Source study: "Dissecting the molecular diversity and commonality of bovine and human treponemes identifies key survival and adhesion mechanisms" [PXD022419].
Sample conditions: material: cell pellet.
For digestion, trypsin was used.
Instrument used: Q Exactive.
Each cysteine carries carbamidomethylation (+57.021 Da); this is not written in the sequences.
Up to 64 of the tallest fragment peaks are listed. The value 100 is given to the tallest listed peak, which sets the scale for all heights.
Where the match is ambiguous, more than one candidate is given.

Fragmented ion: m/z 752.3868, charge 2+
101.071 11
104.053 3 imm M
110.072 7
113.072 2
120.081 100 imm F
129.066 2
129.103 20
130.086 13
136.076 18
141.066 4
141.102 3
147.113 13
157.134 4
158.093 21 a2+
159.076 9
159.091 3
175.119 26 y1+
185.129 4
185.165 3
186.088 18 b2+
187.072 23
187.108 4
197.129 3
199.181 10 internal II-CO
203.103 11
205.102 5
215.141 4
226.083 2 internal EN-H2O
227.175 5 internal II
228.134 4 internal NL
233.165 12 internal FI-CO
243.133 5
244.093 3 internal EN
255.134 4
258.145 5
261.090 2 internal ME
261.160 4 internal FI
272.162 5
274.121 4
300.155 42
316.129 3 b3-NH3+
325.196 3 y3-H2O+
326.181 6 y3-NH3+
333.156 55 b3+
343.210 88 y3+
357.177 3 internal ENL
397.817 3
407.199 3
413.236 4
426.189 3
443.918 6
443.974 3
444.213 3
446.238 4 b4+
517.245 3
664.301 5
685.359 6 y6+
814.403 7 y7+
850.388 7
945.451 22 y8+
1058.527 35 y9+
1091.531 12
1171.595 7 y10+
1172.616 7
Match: NAFIIMENLDPAR (very strong, 99%)
PTMs: none | Calculated monoisotopic mass: 1502.7551 Da | Cleavages seen: 8 of 12 | Residues the ladder does not order: N1-A2, N8-D10, P11-A12